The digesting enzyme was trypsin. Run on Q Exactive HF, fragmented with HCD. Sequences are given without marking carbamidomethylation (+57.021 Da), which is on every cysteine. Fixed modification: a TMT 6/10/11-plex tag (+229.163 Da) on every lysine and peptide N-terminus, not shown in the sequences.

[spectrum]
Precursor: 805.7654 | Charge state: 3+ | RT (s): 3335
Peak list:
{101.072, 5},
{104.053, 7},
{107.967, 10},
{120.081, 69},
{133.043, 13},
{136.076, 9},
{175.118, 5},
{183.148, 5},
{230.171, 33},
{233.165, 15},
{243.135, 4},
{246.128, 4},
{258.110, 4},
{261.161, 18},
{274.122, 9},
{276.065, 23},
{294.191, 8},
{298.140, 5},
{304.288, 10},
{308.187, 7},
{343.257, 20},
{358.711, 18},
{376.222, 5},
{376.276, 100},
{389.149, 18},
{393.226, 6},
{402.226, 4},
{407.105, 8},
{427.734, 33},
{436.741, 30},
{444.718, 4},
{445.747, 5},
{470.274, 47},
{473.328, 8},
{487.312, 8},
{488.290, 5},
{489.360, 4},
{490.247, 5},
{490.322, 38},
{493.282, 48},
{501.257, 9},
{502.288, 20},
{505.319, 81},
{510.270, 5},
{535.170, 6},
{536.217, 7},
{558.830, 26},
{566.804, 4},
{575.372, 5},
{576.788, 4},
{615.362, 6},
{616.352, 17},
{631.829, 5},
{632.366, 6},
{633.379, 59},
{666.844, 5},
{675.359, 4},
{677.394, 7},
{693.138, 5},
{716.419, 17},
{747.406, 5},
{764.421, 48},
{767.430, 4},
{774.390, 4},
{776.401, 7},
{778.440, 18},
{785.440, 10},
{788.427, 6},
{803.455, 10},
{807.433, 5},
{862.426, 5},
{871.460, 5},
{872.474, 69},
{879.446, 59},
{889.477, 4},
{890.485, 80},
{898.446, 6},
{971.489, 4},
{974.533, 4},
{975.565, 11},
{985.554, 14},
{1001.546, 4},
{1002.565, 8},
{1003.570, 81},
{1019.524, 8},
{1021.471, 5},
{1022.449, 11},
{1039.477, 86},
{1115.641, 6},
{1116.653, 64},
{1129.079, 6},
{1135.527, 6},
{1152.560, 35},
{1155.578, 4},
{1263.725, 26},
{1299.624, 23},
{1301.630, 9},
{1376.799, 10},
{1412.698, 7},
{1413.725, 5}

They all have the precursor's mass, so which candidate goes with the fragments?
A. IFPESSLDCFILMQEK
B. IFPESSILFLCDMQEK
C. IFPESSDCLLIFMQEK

Candidate B. Number of matched b and y ions: 11 for A, 19 for B and 9 for C.

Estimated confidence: 0.99
Fragment assignments: 101.072 immonium Q | 104.053 immonium M | 120.081 immonium F | 133.043 immonium C(cam) | 230.171 whole tag | 233.165 internal-LF-28 | 246.128 internal-LC-28 | 258.110 internal-QE | 261.161 internal-LF | 274.122 internal-LC | 276.065 internal-CD | 308.187 y3-18^2 | 343.257 b1 | 376.276 y1 | 389.149 internal-LCD | 407.105 internal-CDM | 487.312 y2-18 | 488.290 y2-17 | 490.322 b2 | 505.319 y2 | 536.217 internal-FLCD | 576.788 y7^2 | 615.362 y3-18 | 616.352 y3-17 | 633.379 y3 | 716.419 b4 | 764.421 y4 | 785.440 b5-18 | 803.455 b5 | 862.426 y5-17 | 872.474 b6-18 | 879.446 y5 | 890.485 b6 | 985.554 b7-18 | 1003.570 b7 | 1021.471 y6-18 | 1022.449 y6-17 | 1039.477 y6 | 1116.653 b8 | 1135.527 y7-17 | 1152.560 y7 | 1263.725 b9 | 1299.624 y8 | 1376.799 b10 | 1412.698 y9